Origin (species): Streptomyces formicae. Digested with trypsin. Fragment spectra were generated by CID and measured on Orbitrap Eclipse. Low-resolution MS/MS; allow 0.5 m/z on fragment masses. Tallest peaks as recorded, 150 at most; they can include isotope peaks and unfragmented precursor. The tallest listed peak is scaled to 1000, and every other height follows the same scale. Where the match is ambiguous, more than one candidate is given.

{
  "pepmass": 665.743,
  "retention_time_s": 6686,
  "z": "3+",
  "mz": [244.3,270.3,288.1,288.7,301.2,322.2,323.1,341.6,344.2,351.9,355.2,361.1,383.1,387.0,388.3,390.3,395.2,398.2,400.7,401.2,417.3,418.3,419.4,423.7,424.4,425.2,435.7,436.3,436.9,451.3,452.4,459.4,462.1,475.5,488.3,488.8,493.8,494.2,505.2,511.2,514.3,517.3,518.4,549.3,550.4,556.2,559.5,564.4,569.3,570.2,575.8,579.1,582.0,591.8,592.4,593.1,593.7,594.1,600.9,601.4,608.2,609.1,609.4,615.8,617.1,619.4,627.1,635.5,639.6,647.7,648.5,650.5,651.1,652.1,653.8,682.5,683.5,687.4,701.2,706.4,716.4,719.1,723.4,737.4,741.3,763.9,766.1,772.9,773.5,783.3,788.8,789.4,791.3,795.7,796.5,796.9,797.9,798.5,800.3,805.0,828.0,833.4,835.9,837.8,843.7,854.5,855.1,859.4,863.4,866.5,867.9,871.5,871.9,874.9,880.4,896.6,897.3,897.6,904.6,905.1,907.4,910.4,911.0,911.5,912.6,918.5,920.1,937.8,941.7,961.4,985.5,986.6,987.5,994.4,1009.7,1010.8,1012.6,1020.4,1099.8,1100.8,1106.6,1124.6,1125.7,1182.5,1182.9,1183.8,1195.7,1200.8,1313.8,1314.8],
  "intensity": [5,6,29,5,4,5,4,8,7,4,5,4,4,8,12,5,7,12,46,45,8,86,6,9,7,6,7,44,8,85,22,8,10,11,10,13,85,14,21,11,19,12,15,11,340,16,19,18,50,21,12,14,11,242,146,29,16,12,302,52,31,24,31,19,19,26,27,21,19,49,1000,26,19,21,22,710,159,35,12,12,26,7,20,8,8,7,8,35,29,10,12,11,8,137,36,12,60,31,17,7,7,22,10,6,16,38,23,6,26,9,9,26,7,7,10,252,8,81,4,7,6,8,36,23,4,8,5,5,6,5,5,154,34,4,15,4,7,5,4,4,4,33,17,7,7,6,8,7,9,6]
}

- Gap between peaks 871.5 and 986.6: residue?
  Observed 115.1, residue mass 115.0, matched to aspartate (D).

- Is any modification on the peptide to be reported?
  Yes, the peptide bears a TMTpro tag on the N-terminus.

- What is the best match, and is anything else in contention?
  [TMTpro]-LPGDLADITLPALLLR
Reliability: almost certain
Next best: none in contention

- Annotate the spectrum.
  288.1 y(2), 401.2 y(3), 418.3 b(1), 419.4 b(1) 13C, 493.8 b(7)^2, 550.4 b(8)^2, 591.8 b(9)-18^2, 600.9 b(9)^2, 648.5 b(10)-18^2, 682.5 y(6), 683.5 y(6) 13C, 687.4 b(4), 795.7 y(7), 796.5 y(7) 13C, 797.9 b(13)^2, 871.5 b(6), 896.6 y(8), 911.0 b(15)^2, 986.6 b(7), 987.5 b(7) 13C, 1124.6 y(10), 1125.7 y(10) 13C